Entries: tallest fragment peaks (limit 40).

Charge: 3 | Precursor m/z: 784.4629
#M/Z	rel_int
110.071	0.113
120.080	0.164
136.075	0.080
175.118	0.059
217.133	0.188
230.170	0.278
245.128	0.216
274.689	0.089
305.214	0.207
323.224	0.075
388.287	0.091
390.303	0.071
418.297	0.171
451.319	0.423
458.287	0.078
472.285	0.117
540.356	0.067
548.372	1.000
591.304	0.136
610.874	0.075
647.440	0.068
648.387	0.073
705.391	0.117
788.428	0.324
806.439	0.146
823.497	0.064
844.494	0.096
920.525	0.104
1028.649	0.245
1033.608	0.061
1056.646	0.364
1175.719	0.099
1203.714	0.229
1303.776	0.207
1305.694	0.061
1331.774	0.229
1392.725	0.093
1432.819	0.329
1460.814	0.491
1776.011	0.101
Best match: (tmtpro)-ARPNTVIFQEPFVPK(tmtpro)
Estimated confidence: 99%
PTMs: a TMTpro tag on the N-terminus and a TMTpro tag on K15 | Molecular formula: C98[13C]14H177N23[15N]4O27 | Theoretical neutral mass: 2350.3658 Da | Mass error: +0.4 ppm | Share of listed intensity explained: 66% | Protein: Targeting protein for Xklp2 (Tpx2, A2APB8) | Stretches of unproven order: A1-T5, P11-F12
Ion assignments:
mz,ion
548.372,y2
1460.814,b10
451.319,y1
1056.646,b7
1432.819,a10
1028.649,a7
1203.714,b8
1331.774,b9
245.128,internal-PF
1303.776,a9
305.214,tag ion
217.133,internal-PF-28
120.080,imm(F)
472.285,b6^2
1175.719,a8
844.494,b5
274.689,y2^2
647.440,y3

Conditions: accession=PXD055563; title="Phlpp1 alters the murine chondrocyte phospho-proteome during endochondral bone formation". Taxonomy: Mus musculus. Recorded for this sample: material: chondrocytes; extract: total protein (unenriched); fraction: 01. Digested with trypsin. Note that the instrument was Orbitrap Fusion Lumos.